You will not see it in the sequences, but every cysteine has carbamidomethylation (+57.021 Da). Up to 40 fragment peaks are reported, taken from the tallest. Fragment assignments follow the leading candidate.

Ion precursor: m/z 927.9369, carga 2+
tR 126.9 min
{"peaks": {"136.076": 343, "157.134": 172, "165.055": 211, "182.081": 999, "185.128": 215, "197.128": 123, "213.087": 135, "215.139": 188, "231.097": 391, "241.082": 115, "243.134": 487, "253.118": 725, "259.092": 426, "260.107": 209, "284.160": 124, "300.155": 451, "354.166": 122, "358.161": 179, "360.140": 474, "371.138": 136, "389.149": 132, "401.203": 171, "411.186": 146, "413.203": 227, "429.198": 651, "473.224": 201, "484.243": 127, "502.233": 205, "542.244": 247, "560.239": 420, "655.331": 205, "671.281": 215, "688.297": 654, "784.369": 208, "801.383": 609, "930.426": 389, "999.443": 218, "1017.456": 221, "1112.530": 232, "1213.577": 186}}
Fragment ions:
182.081	y1
253.118	y2
300.155	b3
429.198	b4
560.239	b5
688.297	b6
801.383	b7
930.426	b8
1017.456	b9
411.186	b4-H2O
999.443	b9-H2O
1112.530	b10-H2O
1213.577	b11-H2O
401.203	a4
157.134	int LA-CO
185.128	int LA
197.128	int LT-H2O
213.087	int TE-H2O
215.139	int LT
231.097	int TE
241.082	int EE-H2O
243.134	int LE
259.092	int EE
260.107	int MQ
358.161	int DLE
360.140	int TEE
371.138	int EMQ-H2O
389.149	int EMQ
473.224	int LTEE
502.233	int LEMQ
136.076	imm. Y
Match: ADLEMQIESLTEELAY, 99%
PTMs: none
Theoretical neutral mass: 1853.8605 Da
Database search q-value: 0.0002
From protein: Keratin, type I cytoskeletal 10 (KRT10, P13645)
Taxon: Homo sapiens
Precursor neutral mass: 1853.859 Da
Specificity: one end was not made by the enzyme

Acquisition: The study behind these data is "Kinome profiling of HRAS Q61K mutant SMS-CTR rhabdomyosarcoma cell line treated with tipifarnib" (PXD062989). The sample analysed here came from Homo sapiens. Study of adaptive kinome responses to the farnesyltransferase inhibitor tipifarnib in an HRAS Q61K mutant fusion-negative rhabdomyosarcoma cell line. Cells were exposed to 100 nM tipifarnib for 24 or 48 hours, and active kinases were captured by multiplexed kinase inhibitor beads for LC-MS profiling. Experimental condition: strain: SMS-CTR; material: rhabdomyosarcoma cell line; genotype: HRAS Q61K mutant; extract: multiplexed kinase inhibitor bead enrichment. The proteins had been digested by trypsin. Mass spectrometer Q Exactive HF, fragmentation HCD.